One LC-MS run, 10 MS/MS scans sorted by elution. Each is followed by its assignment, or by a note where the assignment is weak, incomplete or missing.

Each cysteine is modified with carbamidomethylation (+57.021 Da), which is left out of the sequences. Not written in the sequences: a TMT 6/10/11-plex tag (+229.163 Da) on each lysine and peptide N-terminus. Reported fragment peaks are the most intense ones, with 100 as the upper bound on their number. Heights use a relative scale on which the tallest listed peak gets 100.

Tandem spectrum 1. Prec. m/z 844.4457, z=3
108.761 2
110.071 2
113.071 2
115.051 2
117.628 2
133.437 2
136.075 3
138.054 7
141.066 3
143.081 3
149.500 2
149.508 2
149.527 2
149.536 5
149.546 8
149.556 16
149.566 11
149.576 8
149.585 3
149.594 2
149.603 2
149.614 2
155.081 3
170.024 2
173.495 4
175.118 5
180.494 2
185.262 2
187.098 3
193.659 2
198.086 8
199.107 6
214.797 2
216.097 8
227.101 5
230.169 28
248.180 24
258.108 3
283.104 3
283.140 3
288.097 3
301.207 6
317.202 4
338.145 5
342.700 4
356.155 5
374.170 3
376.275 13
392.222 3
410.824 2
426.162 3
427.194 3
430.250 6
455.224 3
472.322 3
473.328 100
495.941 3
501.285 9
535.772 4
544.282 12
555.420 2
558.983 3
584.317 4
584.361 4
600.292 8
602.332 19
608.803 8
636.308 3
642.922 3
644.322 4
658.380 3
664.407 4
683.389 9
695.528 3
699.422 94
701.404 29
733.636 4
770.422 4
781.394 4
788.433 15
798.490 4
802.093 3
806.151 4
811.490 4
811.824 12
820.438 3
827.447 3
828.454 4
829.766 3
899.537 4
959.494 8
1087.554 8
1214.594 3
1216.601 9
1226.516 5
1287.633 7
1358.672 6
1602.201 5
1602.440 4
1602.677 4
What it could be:
#1 AEATVSGNQEAAGTNTVPEPK via the M+2 peak 0.98
Calculated monoisotopic mass: 2528.3124 Da | Intensity explained: 58%
Fragment ions:
internal AA	143.081
internal TN-H2O	198.086
internal PE-CO	199.107
internal TN	216.097
internal PE	227.101
cleaved tag	230.169
internal QE	258.108
b1	301.207
y1	376.275
b2	430.250
y2	473.328
b3	501.285
b4-H2O	584.317
y3-H2O	584.361
b4	602.332
b5-H2O	683.389
y4	699.422
b5	701.404
b6-H2O	770.422
b6	788.433
y5	798.490
b7-H2O	827.447
b7-H2O iso1	828.454
y6	899.537
b8	959.494
b9	1087.554
b10	1216.601
b11	1287.633
b12	1358.672

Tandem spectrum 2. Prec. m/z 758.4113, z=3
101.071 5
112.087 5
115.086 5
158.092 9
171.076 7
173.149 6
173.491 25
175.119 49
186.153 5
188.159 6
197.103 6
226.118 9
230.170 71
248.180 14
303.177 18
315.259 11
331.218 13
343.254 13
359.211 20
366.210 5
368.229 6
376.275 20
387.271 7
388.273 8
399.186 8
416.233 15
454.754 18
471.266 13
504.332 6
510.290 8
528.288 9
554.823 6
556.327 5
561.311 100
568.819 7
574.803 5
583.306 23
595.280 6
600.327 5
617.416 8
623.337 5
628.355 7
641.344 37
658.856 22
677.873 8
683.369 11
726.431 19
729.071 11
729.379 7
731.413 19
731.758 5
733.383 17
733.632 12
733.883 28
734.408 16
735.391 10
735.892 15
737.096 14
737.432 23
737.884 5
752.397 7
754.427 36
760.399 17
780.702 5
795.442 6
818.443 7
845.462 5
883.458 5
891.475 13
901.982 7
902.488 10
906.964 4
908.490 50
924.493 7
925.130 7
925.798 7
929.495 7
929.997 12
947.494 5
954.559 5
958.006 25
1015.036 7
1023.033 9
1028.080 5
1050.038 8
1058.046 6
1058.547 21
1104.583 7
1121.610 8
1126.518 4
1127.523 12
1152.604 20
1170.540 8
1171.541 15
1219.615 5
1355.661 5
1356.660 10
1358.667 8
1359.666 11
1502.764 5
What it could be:
#1 EGPAGLP[Oxidation]GIDGRP[Oxidation]GPIGPAGAR 0.75
Fragment ions:
Imm-R-NH3	112.087
y1-NH3	158.092
internal P[Oxidation]G	171.076
y1	175.119
internal GPA	226.118
cleaved tag	230.170
y3	303.177
a1	331.218
b1	359.211
internal P[Oxidation]GID	399.186
b2	416.233
y10++	454.754
y5	471.266
y6	528.288
y12++	561.311
b5-H2O	623.337
b5	641.344
b12++	683.369
a6	726.431
prec-H2O+++	752.397
b6	754.427
y16++	760.399
y9	795.442
y18++	845.462
y10-NH3	891.475
b17++	901.982
b17++ iso1	902.488
y10	908.490
b8	924.493
y20++	929.495
y20++ iso1	929.997
y21++	958.006
y12-NH3	1104.583
y12	1121.610
b10	1152.604
y13-NH3	1219.615
y16-NH3	1502.764

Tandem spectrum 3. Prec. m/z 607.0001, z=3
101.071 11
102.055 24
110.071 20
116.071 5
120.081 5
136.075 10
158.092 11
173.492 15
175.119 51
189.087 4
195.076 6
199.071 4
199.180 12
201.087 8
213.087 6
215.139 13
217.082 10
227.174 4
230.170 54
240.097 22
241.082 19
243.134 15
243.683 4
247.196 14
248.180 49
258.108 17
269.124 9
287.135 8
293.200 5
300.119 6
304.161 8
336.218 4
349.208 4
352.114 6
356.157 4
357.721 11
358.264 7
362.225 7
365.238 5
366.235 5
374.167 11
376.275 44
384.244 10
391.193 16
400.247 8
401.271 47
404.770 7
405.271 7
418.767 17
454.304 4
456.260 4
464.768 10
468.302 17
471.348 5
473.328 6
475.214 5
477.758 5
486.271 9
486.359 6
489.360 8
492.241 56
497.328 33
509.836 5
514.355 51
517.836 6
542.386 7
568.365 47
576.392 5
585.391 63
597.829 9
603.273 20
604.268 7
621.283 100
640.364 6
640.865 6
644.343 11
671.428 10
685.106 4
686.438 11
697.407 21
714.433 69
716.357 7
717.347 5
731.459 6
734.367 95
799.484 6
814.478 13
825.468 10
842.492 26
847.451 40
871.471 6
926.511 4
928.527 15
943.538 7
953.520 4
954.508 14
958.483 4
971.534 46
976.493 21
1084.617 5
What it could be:
#1 ITNLQEGAIYYFR via the M+2 peak 0.50
Fragment ions:
Imm-Q	101.071
Imm-E	102.055
Imm-F	120.081
Imm-Y	136.075
y1-NH3	158.092
y1	175.119
cleaved tag	230.170
b4	671.428
b5	799.484
b6	928.527

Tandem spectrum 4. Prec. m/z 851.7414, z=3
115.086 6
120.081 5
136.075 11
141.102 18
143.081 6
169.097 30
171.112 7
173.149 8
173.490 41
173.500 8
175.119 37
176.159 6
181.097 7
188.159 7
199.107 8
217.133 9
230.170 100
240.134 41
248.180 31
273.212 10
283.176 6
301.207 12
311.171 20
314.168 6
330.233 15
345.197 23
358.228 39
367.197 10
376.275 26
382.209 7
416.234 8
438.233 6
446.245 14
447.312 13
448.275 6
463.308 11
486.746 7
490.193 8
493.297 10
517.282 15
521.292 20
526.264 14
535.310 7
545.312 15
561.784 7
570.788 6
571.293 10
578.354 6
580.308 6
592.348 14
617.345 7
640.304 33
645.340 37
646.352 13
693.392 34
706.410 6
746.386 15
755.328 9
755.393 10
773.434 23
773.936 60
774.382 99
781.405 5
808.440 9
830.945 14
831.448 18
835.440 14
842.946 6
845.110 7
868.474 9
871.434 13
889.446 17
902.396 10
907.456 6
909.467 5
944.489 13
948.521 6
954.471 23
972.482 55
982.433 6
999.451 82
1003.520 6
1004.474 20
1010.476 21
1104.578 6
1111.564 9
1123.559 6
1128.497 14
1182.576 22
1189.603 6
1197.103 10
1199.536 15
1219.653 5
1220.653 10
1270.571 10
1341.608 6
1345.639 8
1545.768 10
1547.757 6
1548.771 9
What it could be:
#1 DATQEPTPAAAAAEPFDNSTYR via the M+1 peak 0.99
Calculated monoisotopic mass: 2551.2030 Da | Intensity explained: 46%
Fragment ions:
Imm-F	120.081
Imm-Y	136.075
y1	175.119
cleaved tag	230.170
internal PAA	240.134
internal PAAA	311.171
b1	345.197
internal PTPA	367.197
internal PAAAA	382.209
b2	416.234
internal PTPAA	438.233
b3	517.282
y4	526.264
a4	617.345
y5	640.304
b4	645.340
a5	746.386
y6	755.328
b5	774.382
b6	871.434
y7	902.396
a7	944.489
b7-H2O	954.471
b7	972.482
y8-NH3	982.433
y8	999.451
y9	1128.497
y10	1199.536
y11	1270.571
y12	1341.608

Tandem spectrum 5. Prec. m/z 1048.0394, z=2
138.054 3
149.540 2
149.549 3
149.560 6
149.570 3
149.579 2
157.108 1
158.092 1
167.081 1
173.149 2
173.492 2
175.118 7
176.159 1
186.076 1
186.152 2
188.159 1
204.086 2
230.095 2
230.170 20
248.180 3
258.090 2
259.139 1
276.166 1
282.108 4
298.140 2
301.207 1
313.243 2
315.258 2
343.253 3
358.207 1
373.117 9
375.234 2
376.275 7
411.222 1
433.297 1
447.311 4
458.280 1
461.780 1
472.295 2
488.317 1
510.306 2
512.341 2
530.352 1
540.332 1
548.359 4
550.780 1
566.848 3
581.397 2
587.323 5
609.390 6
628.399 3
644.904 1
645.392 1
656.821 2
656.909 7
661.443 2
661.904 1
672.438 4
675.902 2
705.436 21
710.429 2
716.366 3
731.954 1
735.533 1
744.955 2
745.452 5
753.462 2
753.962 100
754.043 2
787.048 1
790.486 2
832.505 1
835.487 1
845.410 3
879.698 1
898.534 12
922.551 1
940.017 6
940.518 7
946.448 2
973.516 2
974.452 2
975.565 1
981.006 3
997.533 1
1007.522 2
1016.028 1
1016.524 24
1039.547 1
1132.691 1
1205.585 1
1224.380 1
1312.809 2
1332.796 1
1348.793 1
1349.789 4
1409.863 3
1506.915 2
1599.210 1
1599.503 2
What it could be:
#1 LEEEEEMNAELTAK via the M+1 peak 0.90
Calculated monoisotopic mass: 2093.0604 Da | Intensity explained: 12%
Fragment ions:
cleaved tag	230.170
a1	315.258
b1	343.253
y1	376.275
y2	447.311
b2	472.295
y3-H2O	530.352
y3	548.359
y4	661.443
y5	790.486
y7	975.565

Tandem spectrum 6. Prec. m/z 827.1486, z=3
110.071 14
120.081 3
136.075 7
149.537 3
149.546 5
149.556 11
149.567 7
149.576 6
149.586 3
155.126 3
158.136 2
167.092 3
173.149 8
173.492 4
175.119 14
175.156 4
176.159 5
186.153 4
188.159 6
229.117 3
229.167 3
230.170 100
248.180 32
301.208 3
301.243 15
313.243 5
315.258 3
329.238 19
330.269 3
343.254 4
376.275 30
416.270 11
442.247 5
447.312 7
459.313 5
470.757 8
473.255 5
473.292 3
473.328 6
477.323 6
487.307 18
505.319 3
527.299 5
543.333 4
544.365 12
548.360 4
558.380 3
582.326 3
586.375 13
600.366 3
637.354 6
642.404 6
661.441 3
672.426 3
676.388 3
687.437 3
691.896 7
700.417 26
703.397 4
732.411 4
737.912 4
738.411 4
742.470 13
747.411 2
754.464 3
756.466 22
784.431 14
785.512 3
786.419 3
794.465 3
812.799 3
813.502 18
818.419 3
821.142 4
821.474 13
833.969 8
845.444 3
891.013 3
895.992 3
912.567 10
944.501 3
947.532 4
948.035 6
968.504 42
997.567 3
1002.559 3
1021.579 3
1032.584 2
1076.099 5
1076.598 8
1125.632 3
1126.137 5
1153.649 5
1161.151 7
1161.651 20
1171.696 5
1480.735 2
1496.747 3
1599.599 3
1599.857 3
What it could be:
#1 VSAVNIVGQGKPSFCTK 0.99
Calculated monoisotopic mass: 2478.4237 Da | Intensity explained: 52%
Fragment ions:
Imm-F	120.081
cleaved tag	230.170
a1	301.243
b1	329.238
y1	376.275
b2	416.270
a3	459.313
y2	477.323
b3	487.307
a4	558.380
b4	586.375
internal GQGK	600.366
y3	637.354
a5	672.426
y8++	691.896
b5	700.417
y9-NH3++	747.411
b11++	756.466
a6	785.512
b6	813.502
prec-H2O+++	821.142
prec-NH3+++	821.474
y11++	833.969
b7	912.567
y13++	947.532
y13++ iso1	948.035
y6	968.504
y15++	1032.584
y16++	1076.099
y16++ iso1	1076.598

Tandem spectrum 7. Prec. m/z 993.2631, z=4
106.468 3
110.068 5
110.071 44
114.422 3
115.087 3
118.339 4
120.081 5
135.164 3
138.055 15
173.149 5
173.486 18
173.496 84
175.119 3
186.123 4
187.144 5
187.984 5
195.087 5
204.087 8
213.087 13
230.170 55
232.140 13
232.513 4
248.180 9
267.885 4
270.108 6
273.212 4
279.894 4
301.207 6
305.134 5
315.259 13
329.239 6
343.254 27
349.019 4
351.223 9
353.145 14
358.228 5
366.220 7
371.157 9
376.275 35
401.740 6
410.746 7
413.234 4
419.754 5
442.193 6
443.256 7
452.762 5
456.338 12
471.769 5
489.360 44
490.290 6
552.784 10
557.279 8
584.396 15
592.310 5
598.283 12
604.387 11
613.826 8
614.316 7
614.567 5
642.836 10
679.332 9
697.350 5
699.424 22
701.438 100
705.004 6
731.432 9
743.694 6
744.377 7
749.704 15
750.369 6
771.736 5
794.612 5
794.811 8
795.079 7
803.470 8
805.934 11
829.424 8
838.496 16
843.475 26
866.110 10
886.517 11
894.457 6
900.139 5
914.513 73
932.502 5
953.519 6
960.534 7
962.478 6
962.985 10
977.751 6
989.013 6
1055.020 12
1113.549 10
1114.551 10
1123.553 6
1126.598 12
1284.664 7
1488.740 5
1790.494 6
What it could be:
#1 LLQDSGAPDGTLNVIHGQHEAVNFICDHPDIK via the M+1 peak 0.98
Calculated monoisotopic mass: 3968.0256 Da | Intensity explained: 60%
Fragment ions:
Imm-H	110.071
Imm-F	120.081
internal HG	195.087
internal PD	213.087
cleaved tag	230.170
internal PDG	270.108
a1	315.259
b1	343.254
y4++	351.223
internal PDGT	371.157
y1	376.275
y5-H2O++	410.746
y5++	419.754
b2	456.338
y2	489.360
y7++	557.279
b3	584.396
internal PDGTLN	598.283
y3	604.387
y8++	613.826
b4	699.424
y4	701.438
y10++	744.377
b21+++	795.079
y12++	829.424
y5	838.496
b6	843.475
b23+++	866.110
a7	886.517
b7	914.513
y6	953.519
y14++	962.478
y14++ iso1	962.985
y16++	1055.020
y7	1113.549
y17-H2O++	1114.551
y17++	1123.553
b9	1126.598
b11	1284.664

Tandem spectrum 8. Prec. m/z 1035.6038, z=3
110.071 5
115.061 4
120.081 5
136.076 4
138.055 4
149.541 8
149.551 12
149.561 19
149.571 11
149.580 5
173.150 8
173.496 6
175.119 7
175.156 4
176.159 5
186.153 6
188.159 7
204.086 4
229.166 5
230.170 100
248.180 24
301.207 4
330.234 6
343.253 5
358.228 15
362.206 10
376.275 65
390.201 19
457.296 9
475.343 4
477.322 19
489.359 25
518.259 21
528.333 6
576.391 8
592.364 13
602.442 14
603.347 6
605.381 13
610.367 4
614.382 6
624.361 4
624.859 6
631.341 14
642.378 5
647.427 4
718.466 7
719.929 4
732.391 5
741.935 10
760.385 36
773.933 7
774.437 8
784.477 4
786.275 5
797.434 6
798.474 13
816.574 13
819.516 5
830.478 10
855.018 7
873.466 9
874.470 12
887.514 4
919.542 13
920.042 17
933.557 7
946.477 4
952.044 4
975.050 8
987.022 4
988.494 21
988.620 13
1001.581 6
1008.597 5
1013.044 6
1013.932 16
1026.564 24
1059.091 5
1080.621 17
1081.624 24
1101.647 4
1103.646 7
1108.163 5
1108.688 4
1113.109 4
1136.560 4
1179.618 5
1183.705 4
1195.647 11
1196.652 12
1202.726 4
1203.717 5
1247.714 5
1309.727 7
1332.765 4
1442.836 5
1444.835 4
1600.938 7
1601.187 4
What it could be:
#1 QVANM[Oxidation]TKPTTIIEVN[Deamidated]GDTIIIK via the M+1 peak 0.90
Calculated monoisotopic mass: 3102.7819 Da | Intensity explained: 35%
Fragment ions:
cleaved tag	230.170
a1	330.234
b1	358.228
y1	376.275
b2	457.296
y2	489.359
b3	528.333
y3	602.442
a4	614.382
b7++	624.361
b7++ iso1	624.859
b4	642.378
b10++	773.933
b10++ iso1	774.437
y5	816.574
b11++	830.478
y15-H2O++	920.042
y7	988.620
prec-CH4SO+++	1013.932
y8	1103.646
y9	1202.726
b7	1247.714
y11	1444.835

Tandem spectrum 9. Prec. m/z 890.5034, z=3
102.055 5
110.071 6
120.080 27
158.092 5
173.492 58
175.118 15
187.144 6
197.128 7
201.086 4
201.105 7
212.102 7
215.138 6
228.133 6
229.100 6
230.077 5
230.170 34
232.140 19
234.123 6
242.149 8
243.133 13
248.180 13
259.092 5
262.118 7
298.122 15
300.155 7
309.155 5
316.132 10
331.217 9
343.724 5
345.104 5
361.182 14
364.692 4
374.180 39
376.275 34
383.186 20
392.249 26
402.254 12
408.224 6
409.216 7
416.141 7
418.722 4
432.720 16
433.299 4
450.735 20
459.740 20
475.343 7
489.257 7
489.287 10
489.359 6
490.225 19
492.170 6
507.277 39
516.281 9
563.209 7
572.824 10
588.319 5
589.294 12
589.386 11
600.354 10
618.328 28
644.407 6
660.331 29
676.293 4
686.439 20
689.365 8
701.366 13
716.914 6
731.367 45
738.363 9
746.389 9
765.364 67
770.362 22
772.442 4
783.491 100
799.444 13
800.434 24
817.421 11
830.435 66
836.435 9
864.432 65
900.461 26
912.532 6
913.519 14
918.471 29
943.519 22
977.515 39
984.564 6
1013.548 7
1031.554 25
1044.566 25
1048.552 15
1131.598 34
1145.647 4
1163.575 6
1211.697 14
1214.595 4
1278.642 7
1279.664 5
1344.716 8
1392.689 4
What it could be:
#1 GTEATGATILEAIPMSIPPNVK via the M+1 peak 0.99
Calculated monoisotopic mass: 2667.4923 Da | Intensity explained: 27%
Fragment ions:
Imm-E	102.055
cleaved tag	230.170
internal PMS-H2O	298.122
internal PPN	309.155
internal PMS	316.132
y4++	343.724
y1	376.275
y5++	392.249
internal PPNV	408.224
y2	475.343
a3	489.287
b4	588.319
y3	589.386
y4	686.439
b5	689.365
b6	746.389
y5	783.491
b7	817.421
b8-H2O	900.461
b8	918.471
b9-H2O	1013.548
b9	1031.554
y9	1211.697
b12	1344.716

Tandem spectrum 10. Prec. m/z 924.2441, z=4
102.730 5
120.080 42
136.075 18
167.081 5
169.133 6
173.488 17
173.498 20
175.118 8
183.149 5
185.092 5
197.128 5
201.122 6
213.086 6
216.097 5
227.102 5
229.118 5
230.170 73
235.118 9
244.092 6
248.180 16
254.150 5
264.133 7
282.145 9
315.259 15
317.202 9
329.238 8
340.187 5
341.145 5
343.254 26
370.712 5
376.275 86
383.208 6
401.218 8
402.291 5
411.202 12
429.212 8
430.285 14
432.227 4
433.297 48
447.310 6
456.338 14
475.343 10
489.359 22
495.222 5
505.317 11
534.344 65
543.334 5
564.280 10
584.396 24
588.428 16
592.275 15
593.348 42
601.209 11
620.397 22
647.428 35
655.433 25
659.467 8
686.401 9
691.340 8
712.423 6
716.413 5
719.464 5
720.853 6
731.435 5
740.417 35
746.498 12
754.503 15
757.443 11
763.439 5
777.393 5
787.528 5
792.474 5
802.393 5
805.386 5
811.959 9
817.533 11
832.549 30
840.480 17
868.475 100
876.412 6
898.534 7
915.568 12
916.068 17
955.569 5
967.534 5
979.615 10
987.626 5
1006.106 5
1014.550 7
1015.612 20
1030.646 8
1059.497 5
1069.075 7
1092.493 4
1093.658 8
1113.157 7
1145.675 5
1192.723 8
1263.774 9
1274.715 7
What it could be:
#1 SIYFQPPSFYVSAQDLPHIEN[Deamidated]GGVAVLTGK 0.90
Calculated monoisotopic mass: 3692.9496 Da | Intensity explained: 50%
Fragment ions:
Imm-F	120.080
Imm-Y	136.075
cleaved tag	230.170
internal PPS-H2O	264.133
internal PPS	282.145
b1	317.202
y1	376.275
a2	402.291
internal PPSF	429.212
b2	430.285
y2	433.297
internal PSFY	495.222
y3	534.344
internal PPSFY	592.275
b3	593.348
y4	647.428
internal PPSFYV	691.340
a4	712.423
b4	740.417
y5	746.498
y6	817.533
a5	840.480
b5	868.475
y9	1030.646
y10	1145.675
y11	1274.715

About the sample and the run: Biological source: Sus scrofa domesticus. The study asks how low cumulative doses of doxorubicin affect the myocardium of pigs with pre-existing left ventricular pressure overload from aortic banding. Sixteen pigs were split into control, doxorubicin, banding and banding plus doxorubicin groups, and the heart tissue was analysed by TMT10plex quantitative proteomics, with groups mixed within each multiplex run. Proteolytic enzyme: trypsin. Spectra from Orbitrap Fusion, fragmentation method HCD.